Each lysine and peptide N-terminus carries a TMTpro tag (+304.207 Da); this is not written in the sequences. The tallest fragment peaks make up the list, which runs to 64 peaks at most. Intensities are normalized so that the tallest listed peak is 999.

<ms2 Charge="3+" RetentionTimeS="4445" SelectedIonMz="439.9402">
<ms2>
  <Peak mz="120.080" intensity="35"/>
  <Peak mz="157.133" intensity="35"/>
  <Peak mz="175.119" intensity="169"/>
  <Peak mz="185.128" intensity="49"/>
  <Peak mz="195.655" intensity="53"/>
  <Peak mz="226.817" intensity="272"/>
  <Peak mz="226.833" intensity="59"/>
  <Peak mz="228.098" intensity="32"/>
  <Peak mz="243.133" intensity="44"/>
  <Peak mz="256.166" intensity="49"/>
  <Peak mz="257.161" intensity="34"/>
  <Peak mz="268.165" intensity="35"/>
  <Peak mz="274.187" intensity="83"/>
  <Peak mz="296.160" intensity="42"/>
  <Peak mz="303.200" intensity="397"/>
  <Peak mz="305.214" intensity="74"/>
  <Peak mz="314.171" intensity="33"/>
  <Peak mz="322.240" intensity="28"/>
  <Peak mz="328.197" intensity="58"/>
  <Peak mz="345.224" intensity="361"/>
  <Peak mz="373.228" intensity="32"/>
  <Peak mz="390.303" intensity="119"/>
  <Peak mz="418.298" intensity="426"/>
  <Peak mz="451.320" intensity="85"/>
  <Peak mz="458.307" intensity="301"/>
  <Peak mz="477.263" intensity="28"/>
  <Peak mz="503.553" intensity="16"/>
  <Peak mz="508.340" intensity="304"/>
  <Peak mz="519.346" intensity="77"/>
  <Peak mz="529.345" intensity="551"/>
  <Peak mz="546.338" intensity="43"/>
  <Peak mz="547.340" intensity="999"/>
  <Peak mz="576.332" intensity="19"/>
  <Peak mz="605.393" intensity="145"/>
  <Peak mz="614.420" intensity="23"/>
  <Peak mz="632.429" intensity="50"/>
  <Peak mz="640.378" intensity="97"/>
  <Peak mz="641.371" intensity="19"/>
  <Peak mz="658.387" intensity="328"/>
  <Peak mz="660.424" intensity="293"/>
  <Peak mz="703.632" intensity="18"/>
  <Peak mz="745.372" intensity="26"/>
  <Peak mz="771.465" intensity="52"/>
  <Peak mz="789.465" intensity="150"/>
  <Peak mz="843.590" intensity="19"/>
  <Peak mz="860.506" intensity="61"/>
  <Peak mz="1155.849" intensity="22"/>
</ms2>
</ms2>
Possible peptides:
- IEIEAIAVR (80%)
- LEIEAIAVR (15%)
The I/L forms fit the peaks equally well.
Precursor neutral mass: 1316.799 Da
Explained peaks (best match): 157.133: internal AI-CO; 175.119: y1; 185.128: internal AI; 243.133: internal EI; 256.166: internal AIA; 257.161: y2-NH3; 274.187: y2; 296.160: internal IEA-H2O; 305.214: tag ion; 314.171: internal IEA; 328.197: y3-NH3; 345.224: y3; 390.303: a1; 418.298: b1; 458.307: y4; 519.346: a2; 529.345: y5; 547.340: b2; 632.429: a3; 640.378: y6-H2O; 658.387: y6; 660.424: b3; 771.465: y7; 789.465: b4; 860.506: b5

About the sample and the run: Cleavage enzyme: trypsin. Instrument | Orbitrap Fusion Lumos.